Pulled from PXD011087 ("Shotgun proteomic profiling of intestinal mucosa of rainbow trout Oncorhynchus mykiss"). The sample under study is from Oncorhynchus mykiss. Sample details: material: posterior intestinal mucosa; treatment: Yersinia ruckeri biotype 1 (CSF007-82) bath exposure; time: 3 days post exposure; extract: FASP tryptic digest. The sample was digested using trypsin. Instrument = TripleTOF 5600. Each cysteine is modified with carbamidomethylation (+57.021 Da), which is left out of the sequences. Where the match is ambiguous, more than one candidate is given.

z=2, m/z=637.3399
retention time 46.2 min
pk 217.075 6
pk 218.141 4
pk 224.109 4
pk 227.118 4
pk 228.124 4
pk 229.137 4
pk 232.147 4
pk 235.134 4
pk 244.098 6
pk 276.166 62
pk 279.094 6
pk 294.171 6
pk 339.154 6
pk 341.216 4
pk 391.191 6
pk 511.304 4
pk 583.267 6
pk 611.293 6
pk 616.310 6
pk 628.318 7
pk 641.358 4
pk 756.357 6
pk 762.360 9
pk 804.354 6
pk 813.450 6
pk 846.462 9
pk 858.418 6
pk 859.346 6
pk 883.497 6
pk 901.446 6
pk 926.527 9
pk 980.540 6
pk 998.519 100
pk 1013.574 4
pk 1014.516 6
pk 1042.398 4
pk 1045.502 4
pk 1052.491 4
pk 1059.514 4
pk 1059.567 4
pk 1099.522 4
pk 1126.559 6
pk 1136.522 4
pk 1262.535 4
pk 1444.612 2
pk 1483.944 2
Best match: ELLRELEDTR
Reliability: probable
PTMs: none
Error: -1.7 ppm
Share of listed intensity explained: 52%
Bonds covered: 4 of 9
Measured neutral mass: 1272.665 Da
Residues the ladder does not order: E1-R4, L6-E7, T9-R10
Labelled peaks:
276.166	y2
391.191	y3
641.358	b5
762.360	y6
883.497	b7
901.446	y7-NH3
998.519	b8
1014.516	y8-NH3